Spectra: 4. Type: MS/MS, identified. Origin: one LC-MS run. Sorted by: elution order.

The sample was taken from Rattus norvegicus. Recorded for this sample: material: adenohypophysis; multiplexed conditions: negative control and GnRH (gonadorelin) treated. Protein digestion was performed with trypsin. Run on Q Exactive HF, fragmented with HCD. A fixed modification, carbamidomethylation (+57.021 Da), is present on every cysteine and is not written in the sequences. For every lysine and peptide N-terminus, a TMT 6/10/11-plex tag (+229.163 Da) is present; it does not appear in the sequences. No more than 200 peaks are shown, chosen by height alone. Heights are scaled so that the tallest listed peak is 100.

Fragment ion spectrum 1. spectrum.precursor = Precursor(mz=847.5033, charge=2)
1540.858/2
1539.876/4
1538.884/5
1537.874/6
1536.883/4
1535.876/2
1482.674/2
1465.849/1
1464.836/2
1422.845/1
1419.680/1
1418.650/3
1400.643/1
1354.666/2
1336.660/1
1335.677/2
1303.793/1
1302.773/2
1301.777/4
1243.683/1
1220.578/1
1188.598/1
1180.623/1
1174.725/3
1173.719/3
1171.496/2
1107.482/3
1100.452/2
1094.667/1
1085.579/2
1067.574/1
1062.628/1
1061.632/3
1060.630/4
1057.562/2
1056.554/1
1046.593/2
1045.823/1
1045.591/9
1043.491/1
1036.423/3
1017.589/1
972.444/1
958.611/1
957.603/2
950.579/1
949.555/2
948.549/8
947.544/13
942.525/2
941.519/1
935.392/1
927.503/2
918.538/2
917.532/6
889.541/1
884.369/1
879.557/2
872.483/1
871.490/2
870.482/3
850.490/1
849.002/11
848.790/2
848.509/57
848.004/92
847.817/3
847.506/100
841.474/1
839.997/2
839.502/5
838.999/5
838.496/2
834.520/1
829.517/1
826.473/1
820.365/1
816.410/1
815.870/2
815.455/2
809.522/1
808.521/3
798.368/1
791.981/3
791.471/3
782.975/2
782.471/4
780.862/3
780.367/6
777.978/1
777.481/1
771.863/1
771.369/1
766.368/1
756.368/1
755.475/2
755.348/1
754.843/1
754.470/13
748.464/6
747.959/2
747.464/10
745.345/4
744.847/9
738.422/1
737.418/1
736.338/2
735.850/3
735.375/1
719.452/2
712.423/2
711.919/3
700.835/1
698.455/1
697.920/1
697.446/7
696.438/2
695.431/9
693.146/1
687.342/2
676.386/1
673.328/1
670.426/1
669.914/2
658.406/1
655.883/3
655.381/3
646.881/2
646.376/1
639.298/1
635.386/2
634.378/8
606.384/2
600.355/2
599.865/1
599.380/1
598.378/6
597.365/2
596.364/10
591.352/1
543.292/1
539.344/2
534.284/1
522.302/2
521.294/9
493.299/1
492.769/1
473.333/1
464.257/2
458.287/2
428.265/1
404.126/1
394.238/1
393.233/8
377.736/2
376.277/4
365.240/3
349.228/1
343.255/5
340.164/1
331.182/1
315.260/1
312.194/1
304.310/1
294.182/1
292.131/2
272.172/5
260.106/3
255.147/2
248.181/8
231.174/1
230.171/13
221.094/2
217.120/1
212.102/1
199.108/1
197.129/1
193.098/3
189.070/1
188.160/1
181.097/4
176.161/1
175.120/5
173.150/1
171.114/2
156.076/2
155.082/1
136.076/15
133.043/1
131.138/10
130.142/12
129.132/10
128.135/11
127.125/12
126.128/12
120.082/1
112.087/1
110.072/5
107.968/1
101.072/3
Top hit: YQILPLHSQIPR (99%)
Peak labels: 101.07: imm Q | 110.07: imm H | 112.09: imm R-NH3 | 126.13: tag reporter | 127.13: tag reporter | 128.14: tag reporter | 129.13: tag reporter | 130.14: tag reporter | 131.14: tag reporter | 136.08: imm Y | 175.12: y1 | 230.17: tag ion | 231.17: tag ion iso1 | 255.15: y2-NH3 | 272.17: y2 | 365.24: a1 | 393.23: b1 | 394.24: b1 iso1 | 493.30: a2 | 521.29: b2 | 591.35: b8(2+) | 600.36: y5 | 606.38: a3 | 634.38: b3 | 635.39: b3 iso1 | 646.38: b9-H2O(2+) | 646.88: b9-H2O(2+) iso1 | 655.38: b9(2+) | 655.88: b9(2+) iso1 | 711.92: b10(2+) | 712.42: b10(2+) iso1 | 737.42: y6 | 738.42: y6 iso1 | 747.46: b4 | 748.46: b4 iso1 | 838.50: parent-H2O(2+) | 839.00: parent-NH3(2+) | 839.50: parent-NH3(2+) iso1 | 840.00: parent-NH3(2+) iso2 | 847.51: parent(2+) | 848.00: parent(2+) iso1 | 848.51: parent(2+) iso2 | 850.49: y7 | 947.54: y8 | 948.55: y8 iso1 | 949.56: y8 iso2 | 957.60: b6 | 958.61: b6 iso1 | 1060.63: y9 | 1061.63: y9 iso1 | 1062.63: y9 iso2 | 1094.67: b7 | 1173.72: y10 | 1174.73: y10 iso1 | 1301.78: y11 | 1302.77: y11 iso1 | 1422.85: b10

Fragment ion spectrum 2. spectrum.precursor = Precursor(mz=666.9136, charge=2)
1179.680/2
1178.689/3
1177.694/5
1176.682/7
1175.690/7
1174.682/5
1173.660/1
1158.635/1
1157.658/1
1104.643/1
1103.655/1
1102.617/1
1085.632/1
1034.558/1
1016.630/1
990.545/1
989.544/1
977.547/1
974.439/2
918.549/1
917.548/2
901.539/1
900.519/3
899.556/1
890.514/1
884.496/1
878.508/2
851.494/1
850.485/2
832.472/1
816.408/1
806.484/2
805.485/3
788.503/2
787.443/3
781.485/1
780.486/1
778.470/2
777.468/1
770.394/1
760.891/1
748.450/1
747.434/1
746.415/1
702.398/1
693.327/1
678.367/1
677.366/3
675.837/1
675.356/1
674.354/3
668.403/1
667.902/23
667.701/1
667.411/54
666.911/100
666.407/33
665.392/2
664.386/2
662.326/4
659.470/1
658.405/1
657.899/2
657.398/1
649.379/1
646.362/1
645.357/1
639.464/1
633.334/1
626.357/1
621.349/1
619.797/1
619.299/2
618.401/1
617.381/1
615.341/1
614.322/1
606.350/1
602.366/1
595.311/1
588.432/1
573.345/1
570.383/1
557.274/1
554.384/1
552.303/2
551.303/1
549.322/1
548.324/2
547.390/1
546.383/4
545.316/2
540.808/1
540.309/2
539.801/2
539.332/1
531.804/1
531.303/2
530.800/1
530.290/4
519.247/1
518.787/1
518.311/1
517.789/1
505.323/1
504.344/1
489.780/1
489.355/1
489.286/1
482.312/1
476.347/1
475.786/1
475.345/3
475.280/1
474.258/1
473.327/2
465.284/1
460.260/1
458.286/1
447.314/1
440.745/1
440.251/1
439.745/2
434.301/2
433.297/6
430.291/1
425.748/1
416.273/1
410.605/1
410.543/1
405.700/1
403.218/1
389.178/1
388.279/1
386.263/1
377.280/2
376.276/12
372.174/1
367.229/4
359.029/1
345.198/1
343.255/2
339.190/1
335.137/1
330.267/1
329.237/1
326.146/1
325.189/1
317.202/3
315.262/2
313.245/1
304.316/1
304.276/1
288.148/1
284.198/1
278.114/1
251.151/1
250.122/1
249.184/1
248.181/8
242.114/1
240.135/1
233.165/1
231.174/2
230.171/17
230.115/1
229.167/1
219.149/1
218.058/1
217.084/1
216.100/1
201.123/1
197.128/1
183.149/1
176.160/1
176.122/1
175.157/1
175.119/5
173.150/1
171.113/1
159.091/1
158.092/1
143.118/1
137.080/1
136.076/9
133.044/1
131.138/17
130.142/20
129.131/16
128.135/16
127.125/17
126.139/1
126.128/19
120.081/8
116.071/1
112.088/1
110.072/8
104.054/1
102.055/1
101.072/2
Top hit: DISELLGK (98%)
Peak labels: 102.06: imm E | 126.13: tag reporter | 127.13: tag reporter | 128.14: tag reporter | 129.13: tag reporter | 130.14: tag reporter | 131.14: tag reporter | 230.17: tag ion | 231.17: tag ion iso1 | 317.20: a1 | 345.20: b1 | 376.28: y1 | 377.28: y1 iso1 | 416.27: y2-NH3 | 430.29: a2 | 433.30: y2 | 434.30: y2 iso1 | 458.29: b2 | 545.32: b3 | 546.38: y3 | 547.39: y3 iso1 | 646.36: a4 | 657.90: parent-H2O(2+) | 658.41: parent-H2O(2+) iso1 | 659.47: y4 | 666.91: parent(2+) | 667.41: parent(2+) iso1 | 674.35: b4 | 675.36: b4 iso1 | 787.44: b5 | 788.50: y5 | 900.52: b6

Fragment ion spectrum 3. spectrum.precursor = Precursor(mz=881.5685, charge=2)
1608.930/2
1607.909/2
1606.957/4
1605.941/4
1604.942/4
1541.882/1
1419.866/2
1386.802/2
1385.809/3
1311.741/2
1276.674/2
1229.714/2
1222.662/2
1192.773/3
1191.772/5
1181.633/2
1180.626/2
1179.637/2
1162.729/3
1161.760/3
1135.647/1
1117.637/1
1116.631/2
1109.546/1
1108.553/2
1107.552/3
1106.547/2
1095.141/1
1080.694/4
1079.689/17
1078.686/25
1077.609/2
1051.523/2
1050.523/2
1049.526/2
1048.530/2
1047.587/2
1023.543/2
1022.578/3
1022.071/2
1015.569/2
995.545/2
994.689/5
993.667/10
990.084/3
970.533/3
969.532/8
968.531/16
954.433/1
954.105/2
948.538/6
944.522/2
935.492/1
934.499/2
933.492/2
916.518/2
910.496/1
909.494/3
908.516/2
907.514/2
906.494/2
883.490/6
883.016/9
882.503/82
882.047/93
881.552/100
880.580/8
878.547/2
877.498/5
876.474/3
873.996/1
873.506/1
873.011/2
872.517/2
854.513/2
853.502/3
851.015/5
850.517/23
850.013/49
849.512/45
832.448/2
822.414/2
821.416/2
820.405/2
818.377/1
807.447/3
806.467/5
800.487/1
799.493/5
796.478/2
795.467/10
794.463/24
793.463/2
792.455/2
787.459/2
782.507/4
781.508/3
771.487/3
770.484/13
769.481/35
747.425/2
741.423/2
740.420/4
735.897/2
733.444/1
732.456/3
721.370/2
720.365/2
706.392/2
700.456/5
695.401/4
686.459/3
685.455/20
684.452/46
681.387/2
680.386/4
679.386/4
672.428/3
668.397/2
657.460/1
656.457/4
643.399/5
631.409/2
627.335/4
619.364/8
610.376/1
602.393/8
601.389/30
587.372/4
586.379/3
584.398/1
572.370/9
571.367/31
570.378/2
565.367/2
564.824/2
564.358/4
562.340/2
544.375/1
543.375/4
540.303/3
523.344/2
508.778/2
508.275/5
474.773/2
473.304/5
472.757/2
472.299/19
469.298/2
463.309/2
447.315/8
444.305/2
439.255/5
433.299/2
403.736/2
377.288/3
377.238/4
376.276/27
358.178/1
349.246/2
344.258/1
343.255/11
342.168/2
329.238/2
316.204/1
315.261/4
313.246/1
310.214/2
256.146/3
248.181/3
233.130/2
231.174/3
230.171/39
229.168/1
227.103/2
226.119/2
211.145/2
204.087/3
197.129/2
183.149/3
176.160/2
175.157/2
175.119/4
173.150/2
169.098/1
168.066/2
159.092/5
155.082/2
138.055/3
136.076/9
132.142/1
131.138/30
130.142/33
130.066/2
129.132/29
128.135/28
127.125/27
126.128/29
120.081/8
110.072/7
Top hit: LEVLPVLPAPQK (99%)
Peak labels: 126.13: tag reporter | 127.13: tag reporter | 128.14: tag reporter | 129.13: tag reporter | 130.14: tag reporter | 131.14: tag reporter | 132.14: tag reporter iso1 | 230.17: tag ion | 231.17: tag ion iso1 | 310.21: int VLP | 315.26: a1 | 343.26: b1 | 344.26: b1 iso1 | 376.28: y1 | 439.26: int EVLP | 444.31: a2 | 472.30: b2 | 473.30: b2 iso1 | 543.38: a3 | 544.38: a3 iso1 | 571.37: b3 | 572.37: b3 iso1 | 601.39: y3 | 602.39: y3 iso1 | 656.46: a4 | 657.46: a4 iso1 | 672.43: y4 | 684.45: b4 | 685.46: b4 iso1 | 686.46: b4 iso2 | 769.48: y5 | 770.48: y5 iso1 | 771.49: y5 iso2 | 781.51: b5 | 993.67: b7 | 1078.69: y8 | 1079.69: y8 iso1 | 1080.69: y8 iso2 | 1161.76: b9 | 1191.77: y9 | 1192.77: y9 iso1
Likely interfering peptide: FYSLLDPSYAK, charge 2, m/z 881.50; its peaks: 447.32: y2 | 540.30: b2 | 610.38: y3 | 627.34: b3 | 740.42: b4 | 794.46: y5 | 853.50: b5 | 909.49: y6 | 968.53: b6 | 1022.58: y7

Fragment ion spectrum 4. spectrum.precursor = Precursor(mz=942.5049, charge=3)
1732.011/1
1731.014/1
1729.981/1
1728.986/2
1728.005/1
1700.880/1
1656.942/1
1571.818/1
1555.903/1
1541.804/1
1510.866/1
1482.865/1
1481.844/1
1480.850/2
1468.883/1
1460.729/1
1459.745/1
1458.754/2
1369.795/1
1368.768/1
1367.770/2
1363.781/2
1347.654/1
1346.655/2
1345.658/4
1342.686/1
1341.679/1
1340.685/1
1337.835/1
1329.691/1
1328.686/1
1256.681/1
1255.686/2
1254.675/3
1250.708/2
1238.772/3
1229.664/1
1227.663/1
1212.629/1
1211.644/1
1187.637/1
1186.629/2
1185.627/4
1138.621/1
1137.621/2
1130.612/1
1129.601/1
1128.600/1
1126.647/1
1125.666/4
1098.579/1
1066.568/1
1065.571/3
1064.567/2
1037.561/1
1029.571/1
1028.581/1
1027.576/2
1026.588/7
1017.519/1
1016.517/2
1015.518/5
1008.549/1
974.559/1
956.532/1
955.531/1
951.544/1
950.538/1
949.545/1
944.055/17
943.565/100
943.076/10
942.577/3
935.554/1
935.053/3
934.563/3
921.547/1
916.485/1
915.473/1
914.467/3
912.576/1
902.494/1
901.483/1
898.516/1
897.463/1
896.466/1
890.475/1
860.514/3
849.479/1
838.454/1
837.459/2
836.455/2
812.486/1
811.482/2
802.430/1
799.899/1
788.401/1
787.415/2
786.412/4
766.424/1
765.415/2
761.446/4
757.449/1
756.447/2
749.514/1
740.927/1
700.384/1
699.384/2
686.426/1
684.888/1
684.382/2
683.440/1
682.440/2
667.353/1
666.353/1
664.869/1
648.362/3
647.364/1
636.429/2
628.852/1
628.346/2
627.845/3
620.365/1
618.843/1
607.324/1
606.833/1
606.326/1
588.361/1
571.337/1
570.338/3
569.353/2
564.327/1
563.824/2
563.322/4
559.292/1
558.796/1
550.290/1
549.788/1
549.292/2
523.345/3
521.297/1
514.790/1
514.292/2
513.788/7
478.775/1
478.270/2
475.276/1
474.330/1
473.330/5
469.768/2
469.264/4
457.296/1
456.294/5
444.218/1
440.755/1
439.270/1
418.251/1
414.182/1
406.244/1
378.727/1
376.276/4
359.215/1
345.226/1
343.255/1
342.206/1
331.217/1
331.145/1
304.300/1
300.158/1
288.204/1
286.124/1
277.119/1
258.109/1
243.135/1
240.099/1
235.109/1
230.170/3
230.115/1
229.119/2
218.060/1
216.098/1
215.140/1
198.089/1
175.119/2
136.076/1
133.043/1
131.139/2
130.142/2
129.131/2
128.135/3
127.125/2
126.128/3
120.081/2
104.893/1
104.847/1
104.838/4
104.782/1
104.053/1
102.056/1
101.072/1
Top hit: EPILESGAVELLCGLTQSENPALR (99%)
Peak labels: 101.07: imm Q | 102.06: imm E | 126.13: tag reporter | 127.13: tag reporter | 128.14: tag reporter | 129.13: tag reporter | 130.14: tag reporter | 131.14: tag reporter | 133.04: imm C(cam) | 175.12: y1 | 198.09: int SGA-H2O | 216.10: int SGA | 230.17: tag ion | 288.20: y2 | 300.16: int AVE | 331.15: int LCG | 331.22: a1 | 342.21: int VEL | 359.22: b1 | 439.27: y4-NH3 | 456.29: y4 | 457.30: y4 iso1 | 569.35: b3 | 570.34: y5 | 571.34: y5 iso1 | 682.44: b4 | 683.44: b4 iso1 | 699.38: y6 | 700.38: y6 iso1 | 786.41: y7 | 787.42: y7 iso1 | 811.48: b5 | 812.49: b5 iso1 | 896.47: y8-H2O | 897.46: y8-H2O iso1 | 898.52: b6 | 914.47: y8 | 915.47: y8 iso1 | 916.49: y8 iso2 | 955.53: b7 | 956.53: b7 iso1 | 1008.55: b8-H2O | 1015.52: y9 | 1016.52: y9 iso1 | 1017.52: y9 iso2 | 1026.59: b8 | 1128.60: y10 | 1129.60: y10 iso1 | 1130.61: y10 iso2 | 1185.63: y11 | 1186.63: y11 iso1 | 1187.64: y11 iso2 | 1254.68: b10 | 1255.69: b10 iso1 | 1256.68: b10 iso2 | 1345.66: y12 | 1346.66: y12 iso1 | 1347.65: y12 iso2 | 1367.77: b11 | 1368.77: b11 iso1 | 1458.75: y13 | 1459.75: y13 iso1 | 1480.85: b12 | 1481.84: b12 iso1 | 1571.82: y14 | 1700.88: y15